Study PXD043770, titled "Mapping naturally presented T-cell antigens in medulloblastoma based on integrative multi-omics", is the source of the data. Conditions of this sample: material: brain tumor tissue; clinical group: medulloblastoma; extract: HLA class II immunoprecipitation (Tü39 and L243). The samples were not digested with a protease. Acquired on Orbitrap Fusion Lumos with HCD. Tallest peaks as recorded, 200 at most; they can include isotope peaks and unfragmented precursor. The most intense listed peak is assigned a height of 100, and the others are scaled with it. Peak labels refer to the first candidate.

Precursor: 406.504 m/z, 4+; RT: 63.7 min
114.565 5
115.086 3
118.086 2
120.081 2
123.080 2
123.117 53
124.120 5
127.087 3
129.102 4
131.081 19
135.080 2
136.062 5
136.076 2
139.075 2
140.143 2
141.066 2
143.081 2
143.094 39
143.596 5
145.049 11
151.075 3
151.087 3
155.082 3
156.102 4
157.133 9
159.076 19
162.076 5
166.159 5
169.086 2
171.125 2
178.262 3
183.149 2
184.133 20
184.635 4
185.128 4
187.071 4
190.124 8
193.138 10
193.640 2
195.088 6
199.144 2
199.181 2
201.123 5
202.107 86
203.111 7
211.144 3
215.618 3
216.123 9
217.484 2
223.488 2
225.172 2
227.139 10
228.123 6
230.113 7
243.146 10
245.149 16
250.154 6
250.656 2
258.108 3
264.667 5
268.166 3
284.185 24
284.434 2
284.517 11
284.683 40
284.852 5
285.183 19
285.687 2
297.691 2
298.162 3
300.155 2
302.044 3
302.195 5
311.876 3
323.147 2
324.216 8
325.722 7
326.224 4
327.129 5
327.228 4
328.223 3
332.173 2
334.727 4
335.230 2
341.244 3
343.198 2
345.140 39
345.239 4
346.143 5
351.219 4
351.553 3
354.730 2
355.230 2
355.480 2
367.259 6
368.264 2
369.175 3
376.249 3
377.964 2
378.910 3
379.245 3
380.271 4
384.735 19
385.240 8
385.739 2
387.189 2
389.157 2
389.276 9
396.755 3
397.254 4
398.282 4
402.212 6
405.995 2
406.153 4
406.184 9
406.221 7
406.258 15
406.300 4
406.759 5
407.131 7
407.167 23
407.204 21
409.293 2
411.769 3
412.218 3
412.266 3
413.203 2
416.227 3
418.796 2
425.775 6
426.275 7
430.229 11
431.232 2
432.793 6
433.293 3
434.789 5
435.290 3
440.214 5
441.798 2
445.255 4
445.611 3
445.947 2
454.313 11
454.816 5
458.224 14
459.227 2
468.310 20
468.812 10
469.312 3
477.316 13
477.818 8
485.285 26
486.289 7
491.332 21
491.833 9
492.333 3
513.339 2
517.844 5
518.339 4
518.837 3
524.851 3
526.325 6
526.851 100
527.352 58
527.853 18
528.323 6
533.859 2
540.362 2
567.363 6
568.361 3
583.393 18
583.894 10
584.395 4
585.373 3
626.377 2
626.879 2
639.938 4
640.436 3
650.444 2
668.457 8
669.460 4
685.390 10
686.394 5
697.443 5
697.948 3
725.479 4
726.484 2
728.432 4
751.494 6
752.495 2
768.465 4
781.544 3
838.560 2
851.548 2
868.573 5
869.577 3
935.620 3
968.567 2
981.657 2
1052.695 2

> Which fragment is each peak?
118.086 y1 +V, 328.223 y3 +PL, 513.339 y5 +KG, 868.573 y8 +ARK, 434.789 y8++, 981.657 y9 +L, 491.332 y9++, 1052.695 y10 +A, 526.851 y10++, 583.393 y11++ +I, 639.938 y12++ +I, 697.443 y13++ +D, 159.076 b2 +SA, 230.113 b3 +A, 345.140 b4 +D, 458.224 b5 +I, 851.548 y8-NH3, 426.275 y8-NH3++, 518.339 y10-NH3++, 141.066 b2-H2O, 327.129 b4-H2O, 440.214 b5-H2O, 131.081 a2, 430.229 a5, 258.108 internal-AAD, 268.166 internal-GPL, 300.155 internal-ADI, 412.266 internal-ALAR, 346.143 b4 13C, 431.232 a5 13C, 435.290 y8++ 13C, 459.227 b5 13C, 491.833 y9++ 13C, 492.333 y9++ 13C2, 518.837 y10-NH3++ 13C, 527.352 y10++ 13C, 527.853 y10++ 13C2, 583.894 y11++ 13C, 584.395 y11++ 13C2, 640.436 y12++ 13C, 697.948 y13++ 13C, 869.577 y8 13C

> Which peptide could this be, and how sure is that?
SAADIIALARKKGPLV
Estimated probability: 99%

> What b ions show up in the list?
b2, b3, b4 and b5.

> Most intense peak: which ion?
It is y10++ at m/z 526.851: the last 10 residues (ALARKKGPLV), charge 2+.

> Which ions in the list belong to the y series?
y1, y3, y5, y8, y9, y10, y11, y12 and y13.